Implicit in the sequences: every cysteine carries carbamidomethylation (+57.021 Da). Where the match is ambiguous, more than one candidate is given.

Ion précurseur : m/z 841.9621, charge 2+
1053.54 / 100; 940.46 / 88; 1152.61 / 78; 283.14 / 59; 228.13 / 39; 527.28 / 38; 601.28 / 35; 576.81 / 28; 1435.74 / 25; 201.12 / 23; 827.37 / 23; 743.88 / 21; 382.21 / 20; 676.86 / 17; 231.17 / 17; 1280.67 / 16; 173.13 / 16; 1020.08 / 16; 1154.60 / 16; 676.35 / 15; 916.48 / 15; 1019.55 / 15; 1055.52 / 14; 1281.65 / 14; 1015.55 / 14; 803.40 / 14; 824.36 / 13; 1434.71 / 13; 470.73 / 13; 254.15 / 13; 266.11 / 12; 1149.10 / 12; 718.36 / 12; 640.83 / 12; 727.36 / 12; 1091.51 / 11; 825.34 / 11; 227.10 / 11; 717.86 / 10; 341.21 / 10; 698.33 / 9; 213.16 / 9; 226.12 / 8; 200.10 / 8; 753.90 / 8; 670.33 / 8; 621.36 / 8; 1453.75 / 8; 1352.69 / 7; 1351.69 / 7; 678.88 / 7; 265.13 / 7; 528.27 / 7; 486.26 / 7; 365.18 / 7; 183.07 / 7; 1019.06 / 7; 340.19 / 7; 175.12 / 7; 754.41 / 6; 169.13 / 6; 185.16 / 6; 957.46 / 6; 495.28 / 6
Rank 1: KDIEDPEIIVQATVL, near certain
Modified residues: none
Elemental formula: C75H127N17O26
Calculated mass: 1681.9138 Da
Error: -2.5 ppm
Explained intensity: 58%
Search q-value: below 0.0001
Order not shown by the fragments: K1-E4, V14-L15
Assigned peaks: 1053.54: b9 | 940.46: b8 | 1152.61: b10 | 228.13: internal-VQ | 527.28: b9 2+ | 601.28: b5 | 576.81: b10 2+ | 1435.74: b13-NH3 | 201.12: internal-TV | 827.37: b7 | 676.86: b12 2+ M+1 | 231.17: y2 | 1280.67: b11 | 173.13: internal-TV-CO | 676.35: b12 2+ | 470.73: b8 2+ | 718.36: b13-NH3 2+ | 227.10: b2-NH3 | 341.21: internal-IVQ | 698.33: b6 | 213.16: y2-H2O | 226.12: b2-H2O | 200.10: internal-QA | 486.26: b4 | 340.19: b3-NH3

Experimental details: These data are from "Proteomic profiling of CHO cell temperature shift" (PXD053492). The sample was prepared from Cricetulus griseus. Experimental condition: strain: CHO-K1 (monoclonal antibody producing); material: cells; medium: SFM-II; treatment: temperature shift to 31 °C. Proteins were proteolysed with trypsin. Acquisition: HCD on Orbitrap Eclipse.